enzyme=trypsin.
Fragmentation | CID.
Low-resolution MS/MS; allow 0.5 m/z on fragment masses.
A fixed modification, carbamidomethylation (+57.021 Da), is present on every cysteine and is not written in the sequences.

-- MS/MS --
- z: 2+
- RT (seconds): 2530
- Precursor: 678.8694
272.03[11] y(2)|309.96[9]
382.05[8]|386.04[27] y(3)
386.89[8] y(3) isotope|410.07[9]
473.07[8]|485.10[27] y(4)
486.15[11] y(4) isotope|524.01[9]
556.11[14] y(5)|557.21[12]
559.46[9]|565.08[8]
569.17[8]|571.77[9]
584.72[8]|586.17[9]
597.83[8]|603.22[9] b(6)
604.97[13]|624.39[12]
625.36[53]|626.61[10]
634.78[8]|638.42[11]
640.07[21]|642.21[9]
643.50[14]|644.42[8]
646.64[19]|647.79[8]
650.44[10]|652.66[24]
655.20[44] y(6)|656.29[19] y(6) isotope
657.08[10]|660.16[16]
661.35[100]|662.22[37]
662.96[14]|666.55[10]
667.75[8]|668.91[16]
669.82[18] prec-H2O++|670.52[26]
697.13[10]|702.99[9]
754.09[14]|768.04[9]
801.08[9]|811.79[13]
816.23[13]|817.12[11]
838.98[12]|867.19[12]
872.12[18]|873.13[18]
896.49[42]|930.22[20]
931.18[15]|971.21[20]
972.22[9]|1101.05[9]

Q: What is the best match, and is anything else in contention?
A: AEM(+15.99)AALVVAVNPR
Certainty: very high
Could also be: none close

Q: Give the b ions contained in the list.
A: b6.

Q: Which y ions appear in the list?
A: y2, y3, y4, y5 and y6.

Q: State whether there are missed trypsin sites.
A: No missed sites.